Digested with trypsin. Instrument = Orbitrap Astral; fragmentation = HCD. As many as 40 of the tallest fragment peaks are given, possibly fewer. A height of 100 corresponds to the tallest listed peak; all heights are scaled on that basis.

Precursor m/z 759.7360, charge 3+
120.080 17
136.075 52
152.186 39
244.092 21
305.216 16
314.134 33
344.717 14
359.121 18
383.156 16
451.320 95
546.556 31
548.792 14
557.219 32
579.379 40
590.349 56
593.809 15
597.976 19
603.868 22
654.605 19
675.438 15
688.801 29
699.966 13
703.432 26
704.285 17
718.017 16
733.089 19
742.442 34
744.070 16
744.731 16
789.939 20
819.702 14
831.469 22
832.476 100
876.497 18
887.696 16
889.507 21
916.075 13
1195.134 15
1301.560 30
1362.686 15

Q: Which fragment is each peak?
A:
- y1 +K(tmtpro), 451.320
- y2 +Q, 579.379
- y3 +Y, 742.442
- y4 +F, 889.507
- b3 +(tmtpro)-GVE, 590.349
- b4 +L, 703.432
- b5 +E, 832.476
- a4, 675.438
- int(DQ), 244.092
- int(PTD), 314.134
- int(DQD), 359.121
- int(PTDQD), 557.219
- int(PTDQDF), 704.285
- Imm-F, 120.080
- Imm-Y, 136.075
- tag ion, 305.216

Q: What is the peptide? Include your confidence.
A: (tmtpro)-GVELEPTDQDFYQK(tmtpro) (high, 99%)

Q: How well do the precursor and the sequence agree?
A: The error is +1.8 ppm relative to the theoretical m/z of 759.7347.

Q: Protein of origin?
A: G protein-coupled receptor kinase 6 (GRK6, P43250), residues 488 to 501.

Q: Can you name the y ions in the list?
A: y1, y2, y3 and y4.

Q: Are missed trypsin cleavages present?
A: None were missed.